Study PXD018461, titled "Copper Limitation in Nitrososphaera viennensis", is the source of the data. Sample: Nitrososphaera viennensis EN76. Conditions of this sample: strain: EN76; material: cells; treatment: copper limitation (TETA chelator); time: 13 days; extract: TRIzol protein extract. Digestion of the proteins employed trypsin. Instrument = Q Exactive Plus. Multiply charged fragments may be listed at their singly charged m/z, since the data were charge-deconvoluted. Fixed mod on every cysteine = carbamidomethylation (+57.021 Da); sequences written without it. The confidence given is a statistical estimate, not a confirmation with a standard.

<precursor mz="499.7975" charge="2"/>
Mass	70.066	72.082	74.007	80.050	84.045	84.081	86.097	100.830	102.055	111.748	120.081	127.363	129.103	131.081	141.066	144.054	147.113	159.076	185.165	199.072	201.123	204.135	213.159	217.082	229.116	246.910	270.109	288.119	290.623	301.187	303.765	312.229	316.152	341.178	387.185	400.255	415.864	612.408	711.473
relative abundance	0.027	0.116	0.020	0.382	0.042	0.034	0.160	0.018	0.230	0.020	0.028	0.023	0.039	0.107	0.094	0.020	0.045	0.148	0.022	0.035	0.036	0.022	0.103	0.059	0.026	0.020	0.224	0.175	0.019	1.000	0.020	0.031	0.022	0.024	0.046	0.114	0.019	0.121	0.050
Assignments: 70.066 (Imm-P), 72.082 (Imm-V), 84.045 (Imm-E-H2O), 84.081 (Imm-K-NH3), 86.097 (Imm-L/I), 102.055 (Imm-E), 129.103 (y1-H2O), 131.081 (a2), 141.066 (b2-H2O), 147.113 (y1), 159.076 (b2), 185.165 (internal VI-CO), 199.072 (internal SE-H2O), 201.123 (internal EV-CO), 204.135 (y2), 213.159 (internal VI), 217.082 (internal SE), 229.116 (internal EV), 270.109 (b3-H2O), 288.119 (b3), 301.187 (y3), 312.229 (internal VIV), 316.152 (internal SEV), 387.185 (b4), 400.255 (y4), 612.408 (y6), 711.473 (y7)
Candidate sequences:
* ASEVIVVPGK - 99%
Modified residues: none
Theoretical neutral mass: 997.5808 Da
Matched intensity: 84%
Backbone bonds with an ion: 7 of 9
Protein's organism: Nitrososphaera viennensis
Precursor neutral mass: 997.580 Da